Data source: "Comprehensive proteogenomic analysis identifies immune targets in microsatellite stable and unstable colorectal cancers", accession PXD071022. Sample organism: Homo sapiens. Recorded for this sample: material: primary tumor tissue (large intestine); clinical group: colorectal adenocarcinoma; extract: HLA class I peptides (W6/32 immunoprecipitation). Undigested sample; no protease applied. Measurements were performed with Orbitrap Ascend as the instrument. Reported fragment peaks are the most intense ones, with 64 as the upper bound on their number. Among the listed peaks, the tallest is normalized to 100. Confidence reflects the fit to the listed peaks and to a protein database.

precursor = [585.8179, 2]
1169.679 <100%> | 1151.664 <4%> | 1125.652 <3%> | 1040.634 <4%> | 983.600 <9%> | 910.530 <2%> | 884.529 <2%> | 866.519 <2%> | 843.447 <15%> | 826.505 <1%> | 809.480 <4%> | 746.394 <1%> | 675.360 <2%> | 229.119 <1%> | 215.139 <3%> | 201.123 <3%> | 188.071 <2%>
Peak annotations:
201.123  a2
229.119  b2
675.360  y6
746.394  y7
843.447  y8
Sequences that fit:
* EVVPAAVSGRW (confidence 90%)
Mods: none
Elemental formula: C53H83N15O15
Theoretical neutral mass: 1169.6193 Da
Share of listed intensity explained: 14%
Bond coverage: 4 of 10
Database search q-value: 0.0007
Source protein: Metal transporter CNNM3 (CNNM3, Q8NE01)
Location: 237-247
Order taken from the database: E1-V2, A6-W11